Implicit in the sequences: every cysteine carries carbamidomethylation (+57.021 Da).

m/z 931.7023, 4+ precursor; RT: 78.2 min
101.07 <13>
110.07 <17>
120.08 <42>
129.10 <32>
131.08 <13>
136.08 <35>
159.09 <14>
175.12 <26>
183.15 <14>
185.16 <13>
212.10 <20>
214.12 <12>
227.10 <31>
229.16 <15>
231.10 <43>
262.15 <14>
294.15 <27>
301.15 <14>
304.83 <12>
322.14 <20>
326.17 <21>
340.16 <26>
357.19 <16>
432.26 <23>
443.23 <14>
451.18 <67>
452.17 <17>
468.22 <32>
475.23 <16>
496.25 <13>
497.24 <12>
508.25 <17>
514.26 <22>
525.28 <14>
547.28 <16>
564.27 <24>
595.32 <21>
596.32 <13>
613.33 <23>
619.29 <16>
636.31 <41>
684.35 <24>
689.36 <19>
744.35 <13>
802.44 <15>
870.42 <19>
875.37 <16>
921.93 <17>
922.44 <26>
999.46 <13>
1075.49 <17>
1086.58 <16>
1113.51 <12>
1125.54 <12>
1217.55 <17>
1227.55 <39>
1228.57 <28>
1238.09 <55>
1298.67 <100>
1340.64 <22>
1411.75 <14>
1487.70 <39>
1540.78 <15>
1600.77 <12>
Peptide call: AAATQAVPAPNQQPEVFCNQIFINNEWHDAVSR picked at isotope +1
Chance of being right: 0.90
Could also be: -
PTMs: only the fixed ones
Chemical formula: C163H244N48O51S
Calculated monoisotopic mass: 3721.7696 Da
Matched intensity: 47%
Protein: Aldehyde dehydrogenase, mitochondrial (ALDH2, P05091)
Protein's organism: Homo sapiens
Observed mass: 3722.780 Da (M+1 peak)
Order taken from the database: T4-Q5, P8-Q13, P14-V16, F17-I21, A30-V31
Fragment matches:
101.07 <13> imm Q
110.07 <17> imm H
120.08 <42> imm F
129.10 <32> none
131.08 <13> none
136.08 <35> none
159.09 <14> imm W
175.12 <26> y1
183.15 <14> none
185.16 <13> none
212.10 <20> none
214.12 <12> b3
227.10 <31> none
229.16 <15> none
231.10 <43> none
262.15 <14> y2
294.15 <27> none
301.15 <14> internal ATQ
304.83 <12> none
322.14 <20> none
326.17 <21> internal PEV
340.16 <26> internal PNQ
357.19 <16> none
432.26 <23> y4
443.23 <14> b5
451.18 <67> none
452.17 <17> none
468.22 <32> internal PNQQ
475.23 <16> none
496.25 <13> b6-H2O
497.24 <12> b6-NH3
508.25 <17> internal PAPNQ
514.26 <22> b6
525.28 <14> none
547.28 <16> y5
564.27 <24> none
595.32 <21> b7-H2O
596.32 <13> none
613.33 <23> b7
619.29 <16> none
636.31 <41> internal PAPNQQ
684.35 <24> y6
689.36 <19> none
744.35 <13> y12^2+
802.44 <15> none
870.42 <19> y7
875.37 <16> none
921.93 <17> none
922.44 <26> none
999.46 <13> y8
1075.49 <17> y17^2+
1086.58 <16> none
1113.51 <12> y9
1125.54 <12> none
1217.55 <17> none
1227.55 <39> y10
1228.57 <28> none
1238.09 <55> y20^2+
1298.67 <100> none
1340.64 <22> y11
1411.75 <14> none
1487.70 <39> y12
1540.78 <15> none
1600.77 <12> none

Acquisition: The origin of the sample is Homo sapiens. Ions fragmented via HCD.